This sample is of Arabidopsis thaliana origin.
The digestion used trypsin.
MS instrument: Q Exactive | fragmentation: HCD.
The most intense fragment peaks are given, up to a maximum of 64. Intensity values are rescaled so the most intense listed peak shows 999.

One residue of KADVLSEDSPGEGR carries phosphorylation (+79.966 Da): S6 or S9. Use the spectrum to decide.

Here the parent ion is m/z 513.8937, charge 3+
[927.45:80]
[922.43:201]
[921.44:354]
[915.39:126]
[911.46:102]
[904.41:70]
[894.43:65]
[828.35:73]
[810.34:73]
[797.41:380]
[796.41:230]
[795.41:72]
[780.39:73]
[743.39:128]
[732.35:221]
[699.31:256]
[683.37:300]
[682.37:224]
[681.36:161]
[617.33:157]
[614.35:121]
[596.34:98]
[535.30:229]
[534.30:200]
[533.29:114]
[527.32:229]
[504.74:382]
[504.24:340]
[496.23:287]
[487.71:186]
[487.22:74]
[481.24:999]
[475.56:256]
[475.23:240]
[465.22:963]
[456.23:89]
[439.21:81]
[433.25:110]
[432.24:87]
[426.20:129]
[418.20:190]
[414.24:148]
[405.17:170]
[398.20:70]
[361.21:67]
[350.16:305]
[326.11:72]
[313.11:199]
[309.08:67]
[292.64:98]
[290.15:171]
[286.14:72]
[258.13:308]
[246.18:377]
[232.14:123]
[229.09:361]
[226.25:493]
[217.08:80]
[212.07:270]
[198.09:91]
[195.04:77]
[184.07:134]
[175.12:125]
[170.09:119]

The location is S9: KADVLSEDS(+79.97)PGEGR. The ions b6 at 614.35 and b7 at 743.39 fit S9 and not S6.

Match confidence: high
Matched peaks: 175.12 y1; 232.14 y2; 258.13 y5++; 286.14 int(ADV); 292.64 y6-H3PO4++; 350.16 y7-H3PO4++; 414.24 b4; 418.20 y4; 481.24 prec-H3PO4+++; 527.32 b5; 596.34 b6-H2O; 614.35 b6; 699.31 y7-H3PO4; 743.39 b7; 828.35 y8-H3PO4; 915.39 y9-H3PO4; 927.45 b9-H3PO4